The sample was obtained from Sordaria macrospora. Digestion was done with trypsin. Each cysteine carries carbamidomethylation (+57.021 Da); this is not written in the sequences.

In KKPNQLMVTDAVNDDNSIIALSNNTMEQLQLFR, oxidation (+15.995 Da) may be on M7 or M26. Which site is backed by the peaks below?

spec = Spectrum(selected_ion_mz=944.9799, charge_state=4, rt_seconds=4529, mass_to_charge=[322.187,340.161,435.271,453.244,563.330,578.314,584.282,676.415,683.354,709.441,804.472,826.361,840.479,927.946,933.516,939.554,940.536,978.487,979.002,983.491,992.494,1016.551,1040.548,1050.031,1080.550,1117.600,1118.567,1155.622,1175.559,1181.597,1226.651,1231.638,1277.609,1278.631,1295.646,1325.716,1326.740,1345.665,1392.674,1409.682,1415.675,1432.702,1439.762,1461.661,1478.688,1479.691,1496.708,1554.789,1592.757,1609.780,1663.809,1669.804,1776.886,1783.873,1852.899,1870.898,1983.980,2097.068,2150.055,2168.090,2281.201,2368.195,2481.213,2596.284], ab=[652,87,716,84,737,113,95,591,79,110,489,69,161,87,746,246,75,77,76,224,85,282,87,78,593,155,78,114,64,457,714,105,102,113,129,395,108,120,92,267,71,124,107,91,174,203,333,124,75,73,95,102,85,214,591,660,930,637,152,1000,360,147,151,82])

M26 accounts for b11 at 1226.651, b18 at 1983.980 and b20 at 2168.090, which M7 cannot do. The site is M26, and the peptide is written KKPNQLMVTDAVNDDNSIIALSNNTM(+15.99)EQLQLFR.

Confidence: 99%
Peak identities:
322.187: y2
340.161: internal PNQ
435.271: y3
453.244: internal PNQL
563.330: y4
578.314: b10(2+)
584.282: internal PNQLM
676.415: y5
683.354: internal PNQLMV
709.441: b6
804.472: y6
840.479: b7
933.516: y7
939.554: b8
983.491: b18-18(2+)
992.494: b18(2+)
1016.551: y8-64
1080.550: y8
1117.600: y9-64
1155.622: b10
1181.597: y9
1226.651: b11
1231.638: y10-64
1277.609: y10-18
1278.631: y10-17
1295.646: y10
1325.716: b12
1392.674: y11-17
1409.682: y11
1439.762: b13
1478.688: y12-18
1479.691: y12-17
1496.708: y12
1554.789: b14
1592.757: y13-17
1609.780: y13
1663.809: y14-17
1669.804: b15
1776.886: y15-17
1783.873: b16
1852.899: b17-18
1870.898: b17
1983.980: b18
2097.068: b19
2150.055: b20-18
2168.090: b20
2281.201: b21
2368.195: b22
2596.284: b24